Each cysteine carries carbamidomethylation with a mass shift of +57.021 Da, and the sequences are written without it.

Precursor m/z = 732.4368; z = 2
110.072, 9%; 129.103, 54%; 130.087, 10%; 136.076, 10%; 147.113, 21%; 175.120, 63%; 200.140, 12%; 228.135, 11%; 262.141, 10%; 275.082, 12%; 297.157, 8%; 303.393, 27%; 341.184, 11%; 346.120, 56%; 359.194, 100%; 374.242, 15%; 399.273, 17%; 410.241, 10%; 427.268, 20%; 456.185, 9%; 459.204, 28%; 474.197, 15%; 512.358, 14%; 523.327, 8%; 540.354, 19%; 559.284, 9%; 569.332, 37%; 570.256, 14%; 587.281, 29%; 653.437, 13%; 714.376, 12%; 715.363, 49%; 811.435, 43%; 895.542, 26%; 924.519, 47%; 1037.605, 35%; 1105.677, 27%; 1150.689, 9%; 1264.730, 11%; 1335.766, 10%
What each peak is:
129.103  y1-H2O
130.087  y1-NH3
147.113  y1
200.140  b2
228.135  int(NI)
262.141  y2
297.157  b3-NH3
341.184  y3-H2O
359.194  y3
399.273  a4
410.241  b4-NH3
427.268  b4
512.358  a5
523.327  b5-NH3
540.354  b5
569.332  y5
653.437  b6
811.435  y8
895.542  b9
924.519  y9
1037.605  y10
1105.677  b11
1150.689  y11
1264.730  y12
1335.766  y13
Likeliest peptide: KANIILGGQPLPDK, almost certain
Mods: none
Formula: C66H114N18O19
Calculated monoisotopic mass: 1462.8508 Da
Bond coverage: 10 of 13
Protein: Succinate-semialdehyde dehydrogenase (Ssadh, Q9VBP6)
Neutral mass: 1462.859 Da
Residues whose order the peaks leave open: G7-Q9, P10-L11

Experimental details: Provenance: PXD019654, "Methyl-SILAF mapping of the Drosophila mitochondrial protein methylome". The origin of the sample is Drosophila melanogaster. Digest: trypsin. The data were collected using HCD fragmentation.